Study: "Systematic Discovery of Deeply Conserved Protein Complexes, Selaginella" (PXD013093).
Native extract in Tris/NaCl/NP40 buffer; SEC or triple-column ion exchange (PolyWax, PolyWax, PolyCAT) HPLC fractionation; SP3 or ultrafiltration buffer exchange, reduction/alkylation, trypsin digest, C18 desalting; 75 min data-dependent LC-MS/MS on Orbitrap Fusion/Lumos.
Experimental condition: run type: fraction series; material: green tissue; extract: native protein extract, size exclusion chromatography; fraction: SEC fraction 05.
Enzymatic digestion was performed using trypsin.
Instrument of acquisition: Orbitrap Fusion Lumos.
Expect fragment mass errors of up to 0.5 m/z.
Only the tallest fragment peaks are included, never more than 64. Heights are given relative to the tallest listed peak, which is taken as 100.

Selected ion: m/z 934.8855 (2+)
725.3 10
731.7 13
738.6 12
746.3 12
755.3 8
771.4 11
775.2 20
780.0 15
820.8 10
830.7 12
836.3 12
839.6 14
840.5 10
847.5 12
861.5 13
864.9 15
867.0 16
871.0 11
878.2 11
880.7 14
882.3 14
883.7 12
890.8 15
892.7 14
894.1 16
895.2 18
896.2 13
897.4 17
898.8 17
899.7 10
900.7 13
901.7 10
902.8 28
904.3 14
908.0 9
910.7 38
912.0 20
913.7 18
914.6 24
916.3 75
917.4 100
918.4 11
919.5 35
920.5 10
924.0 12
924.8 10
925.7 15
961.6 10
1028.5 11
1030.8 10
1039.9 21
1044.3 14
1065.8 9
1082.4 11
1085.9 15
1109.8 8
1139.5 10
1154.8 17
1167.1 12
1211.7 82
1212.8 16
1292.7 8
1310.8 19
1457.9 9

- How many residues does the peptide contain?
  16 residues.

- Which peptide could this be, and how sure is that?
  FYTFVGDEATM[Oxidation]DDDAR
Estimated confidence: 99%

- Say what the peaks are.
  y11 (1211.7), y8 (910.7), y12 (1310.8), y10 (1154.8), y11 M+1 (1212.8), y7 (839.6), b7 (830.7), y6 (738.6), b9 (1030.8), y13 (1457.9)

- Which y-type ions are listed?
  y6, y7, y8, y10, y11, y12 and y13.

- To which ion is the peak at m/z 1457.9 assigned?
  The ion observed at m/z 1457.9 is y13. It represents the last 13 residues (FVGDEATMDDDAR), charge 1+.

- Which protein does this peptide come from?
  Uncharacterized protein CYP797H6 (CYP797H6, D8SF99), residues 239 to 254 (shared; other genes: 1).

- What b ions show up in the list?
  b7 and b9.